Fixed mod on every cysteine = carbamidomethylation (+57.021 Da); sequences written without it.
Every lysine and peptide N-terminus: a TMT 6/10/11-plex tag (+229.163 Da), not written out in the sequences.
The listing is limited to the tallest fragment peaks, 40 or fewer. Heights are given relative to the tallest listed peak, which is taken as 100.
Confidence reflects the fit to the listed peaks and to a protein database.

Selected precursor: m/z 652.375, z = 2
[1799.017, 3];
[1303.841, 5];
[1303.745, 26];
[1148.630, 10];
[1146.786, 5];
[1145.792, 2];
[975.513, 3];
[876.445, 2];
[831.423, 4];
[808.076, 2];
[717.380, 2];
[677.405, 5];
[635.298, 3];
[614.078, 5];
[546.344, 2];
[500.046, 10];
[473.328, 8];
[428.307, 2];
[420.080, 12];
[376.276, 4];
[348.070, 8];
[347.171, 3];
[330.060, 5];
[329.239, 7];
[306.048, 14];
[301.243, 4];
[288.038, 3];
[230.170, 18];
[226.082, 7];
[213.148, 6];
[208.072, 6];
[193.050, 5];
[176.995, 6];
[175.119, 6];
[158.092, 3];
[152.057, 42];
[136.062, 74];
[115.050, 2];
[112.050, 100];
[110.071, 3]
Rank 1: VVCENPK
Match confidence: probable, 90%
Other candidates: none found
Chemical formula: C51[13C]8H100N12[15N]2O16S
Bond coverage: 5 of 6
Source protein: Protein THEMIS2 (THEMIS2, Q5TEJ8)
Location: 60-66
Protein's organism: Homo sapiens
Order taken from the database: C3-E4
Fragment ions: 230.170 [intact tag], 301.243 [a1+], 329.239 [b1+], 376.276 [y1+], 428.307 [b2+], 473.328 [y2+], 717.380 [b4+], 831.423 [b5+], 876.445 [y5+], 975.513 [y6+], 1303.745 [precursor+]

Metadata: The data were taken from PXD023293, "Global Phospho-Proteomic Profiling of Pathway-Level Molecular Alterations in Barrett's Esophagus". Sample species: Homo sapiens. Sample conditions: material: esophageal biopsy; multiplexed: Barrett's esophagus, paired adjacent normal and non-Barrett's control biopsies. Digestion enzyme: trypsin. The mass spectrometer used for acquisition was Q Exactive HF-X. Multiply charged fragments may be listed at their singly charged m/z, since the data were charge-deconvoluted.